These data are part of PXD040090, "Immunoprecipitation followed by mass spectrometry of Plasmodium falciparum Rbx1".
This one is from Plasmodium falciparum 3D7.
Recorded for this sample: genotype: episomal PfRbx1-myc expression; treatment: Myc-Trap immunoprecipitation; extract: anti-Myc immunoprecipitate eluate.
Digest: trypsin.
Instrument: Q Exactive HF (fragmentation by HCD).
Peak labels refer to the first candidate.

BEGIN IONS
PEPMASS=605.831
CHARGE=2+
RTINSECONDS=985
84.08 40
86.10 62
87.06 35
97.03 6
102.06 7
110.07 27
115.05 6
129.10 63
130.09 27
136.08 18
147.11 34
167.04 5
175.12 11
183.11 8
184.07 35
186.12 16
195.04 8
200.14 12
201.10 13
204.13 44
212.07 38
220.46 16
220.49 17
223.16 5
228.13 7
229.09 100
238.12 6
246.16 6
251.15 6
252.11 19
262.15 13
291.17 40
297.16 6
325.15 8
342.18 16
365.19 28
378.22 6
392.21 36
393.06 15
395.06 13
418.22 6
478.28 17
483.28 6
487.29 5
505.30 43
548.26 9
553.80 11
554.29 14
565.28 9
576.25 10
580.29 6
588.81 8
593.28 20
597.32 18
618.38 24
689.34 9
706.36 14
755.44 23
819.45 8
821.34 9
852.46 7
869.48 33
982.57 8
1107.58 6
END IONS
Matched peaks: {"y1 +K": 147.11, "y2 +G": 204.13, "y3 +S": 291.17, "y4 +T": 392.21, "y5 +L": 505.30, "y6 +I": 618.38, "y7 +H": 755.44, "y7(2+)": 378.22, "y8 +N": 869.48, "y9 +I": 982.57, "b2 +NN": 229.09, "b3 +I": 342.18, "b5 +NH": 593.28, "b6 +I": 706.36, "b7 +L": 819.45, "y1-H2O": 129.10, "y1-NH3": 130.09, "y2-H2O": 186.12, "y5-H2O": 487.29, "y8-NH3": 852.46, "y9-NH3(2+)": 483.28, "b2-NH3": 212.07, "b3-NH3": 325.15, "b5-NH3": 576.25, "b6-NH3": 689.34, "a1": 87.06, "a2": 201.10, "a5": 565.28, "parent-NH3(2+)": 597.32, "int. NI-CO": 200.14, "int. HI-CO": 223.16, "int. NI": 228.13, "int. HI": 251.15, "int. NH": 252.11, "int. INH": 365.19, "int. INHI": 478.28, "immonium K-NH3": 84.08, "immonium L/I": 86.10, "immonium H": 110.07}
Assignment: NNINHILTSGK
Probability: 99%
Mods: none
Formula: C51H87N17O17
Calculated monoisotopic mass: 1209.6466 Da
Bonds covered: 9 of 10
Protein match: Parasitophorous vacuolar protein 2 (PF3D7_1226900, Q8I5E9)
Protein positions: 428-438
Taxon: Plasmodium falciparum